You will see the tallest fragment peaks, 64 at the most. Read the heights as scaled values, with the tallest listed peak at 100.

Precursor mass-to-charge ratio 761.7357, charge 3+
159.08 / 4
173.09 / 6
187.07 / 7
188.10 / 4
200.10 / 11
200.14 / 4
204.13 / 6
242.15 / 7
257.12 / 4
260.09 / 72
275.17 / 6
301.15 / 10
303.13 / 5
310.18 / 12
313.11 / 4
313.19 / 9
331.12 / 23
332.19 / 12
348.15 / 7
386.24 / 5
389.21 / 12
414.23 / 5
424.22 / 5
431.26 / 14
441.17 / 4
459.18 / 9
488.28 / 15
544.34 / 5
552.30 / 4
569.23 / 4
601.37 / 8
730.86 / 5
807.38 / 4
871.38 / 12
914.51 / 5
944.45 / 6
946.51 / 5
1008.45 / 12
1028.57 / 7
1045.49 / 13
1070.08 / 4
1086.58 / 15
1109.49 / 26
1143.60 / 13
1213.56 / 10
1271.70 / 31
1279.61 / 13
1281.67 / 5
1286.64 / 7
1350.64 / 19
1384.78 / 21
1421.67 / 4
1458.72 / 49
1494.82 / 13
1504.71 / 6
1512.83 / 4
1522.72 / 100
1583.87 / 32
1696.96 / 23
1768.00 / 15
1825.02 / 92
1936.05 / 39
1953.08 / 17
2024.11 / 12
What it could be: {"SGDAQGALAQLKDAENLIVNAK[+57.0215]": 0.35, "SGDAQGALAQLKDAE[+57.0215]NLIVNAK": 0.35}
The fragments leave the site open.
Peaks accounted for (top candidate):
159.08,int(DA-CO)
187.07,int(DA)
200.10,int(AQ)
204.13,y1
242.15,int(QL)
257.12,int(AQG)
260.09,b3
275.17,y2
303.13,a4
313.11,b4-H2O
313.19,int(LAQ)
331.12,b4
389.21,y3
441.17,b5-H2O
459.18,b5
488.28,y4
569.23,b7-H2O
601.37,y5
1028.57,y9
1070.08,y20^2+
1143.60,y10
1271.70,y11
1384.78,y12
1494.82,y13-H2O
1512.83,y13
1583.87,y14
1696.96,y15
1768.00,y16
1825.02,y17
1936.05,y18-NH3
1953.08,y18
2024.11,y19

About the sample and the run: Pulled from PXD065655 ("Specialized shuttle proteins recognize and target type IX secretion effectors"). The specimen is from Flavobacterium johnsoniae. The study asks which PorP/SprF-like shuttle proteins recognize Type B C-terminal domains (CTDs) of type IX secretion substrates in Flavobacterium johnsoniae. Strains producing sfGFP fused to various CTDs, or periplasmic sfGFP as a control, were cross-linked and anti-GFP pull-downs were analysed by label-free quantitative proteomics, with three biological replicates each injected three times. The sample: strain: CJ1827 (streptomycin-resistant derivative of ATCC 17061); material: cell lysate; medium: Casitone Yeast Extract (CYE); extract: anti-GFP co-immunoprecipitation after DSSO cross-linking. The proteins were cleaved with trypsin. The spectra were recorded on Q Exactive Plus. Fragments with a clear isotope pattern were recalculated as singly charged ions.